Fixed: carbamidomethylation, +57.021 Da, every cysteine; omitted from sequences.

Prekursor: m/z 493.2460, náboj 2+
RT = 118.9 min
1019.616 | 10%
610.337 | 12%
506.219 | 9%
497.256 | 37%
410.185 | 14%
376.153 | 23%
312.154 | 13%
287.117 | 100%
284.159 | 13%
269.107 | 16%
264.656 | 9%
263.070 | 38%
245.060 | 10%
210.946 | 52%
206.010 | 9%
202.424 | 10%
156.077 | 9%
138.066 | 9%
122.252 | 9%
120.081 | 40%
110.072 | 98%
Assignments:
- y2, 287.117
- y4, 497.256
- y5, 610.337
- b2, 263.070
- b3, 376.153
- y2-H2O, 269.107
- b2-H2O, 245.060
- b3-CH4SO, 312.154
- immonium H, 110.072
Interpretation: M(ox)DLLPLHM (confidence 99%)
Modifications: oxidation on M1
Intensity explained: 64%
Protein's organism: Homo sapiens
Order taken from the database: M1-D2, P5-L6, H7-M8

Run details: The analysed material came from Homo sapiens. The sample: material: brain microvessels; extract: tryptic peptides (FASP). The peptides result from digestion with trypsin. Peptides were fragmented with HCD and the spectra were recorded on Q Exactive HF.